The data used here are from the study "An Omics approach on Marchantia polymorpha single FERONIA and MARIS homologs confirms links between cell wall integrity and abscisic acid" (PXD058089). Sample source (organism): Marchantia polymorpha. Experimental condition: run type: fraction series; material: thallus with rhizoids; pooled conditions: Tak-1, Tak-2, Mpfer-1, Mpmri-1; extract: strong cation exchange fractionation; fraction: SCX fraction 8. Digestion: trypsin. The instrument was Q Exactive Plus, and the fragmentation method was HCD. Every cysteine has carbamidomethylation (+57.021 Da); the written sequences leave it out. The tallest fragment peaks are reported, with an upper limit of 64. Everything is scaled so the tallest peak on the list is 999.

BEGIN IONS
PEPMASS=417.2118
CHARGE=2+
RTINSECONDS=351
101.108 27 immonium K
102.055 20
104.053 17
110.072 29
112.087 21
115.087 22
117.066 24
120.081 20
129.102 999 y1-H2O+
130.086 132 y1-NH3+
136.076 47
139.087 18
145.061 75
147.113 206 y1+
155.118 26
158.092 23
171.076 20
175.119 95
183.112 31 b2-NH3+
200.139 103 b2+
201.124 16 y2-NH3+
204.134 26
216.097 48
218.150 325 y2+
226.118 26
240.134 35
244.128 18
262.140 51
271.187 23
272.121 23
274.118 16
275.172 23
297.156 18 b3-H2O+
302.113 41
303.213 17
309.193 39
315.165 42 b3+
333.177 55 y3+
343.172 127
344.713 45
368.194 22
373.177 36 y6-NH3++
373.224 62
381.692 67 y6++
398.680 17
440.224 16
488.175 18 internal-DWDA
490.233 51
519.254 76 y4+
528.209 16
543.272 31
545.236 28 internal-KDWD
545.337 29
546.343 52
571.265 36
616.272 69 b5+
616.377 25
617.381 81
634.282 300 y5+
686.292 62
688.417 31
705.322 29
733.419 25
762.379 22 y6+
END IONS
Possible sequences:
- AKDWDAK, probability 99%
Mods: none
Chemical formula: C37H56N10O12
Theoretical neutral mass: 832.4079 Da
Precursor mass error: +1.4 ppm
Intensity explained: 62%
Cleavages seen: 6 of 6
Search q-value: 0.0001
Residues the ladder does not order: none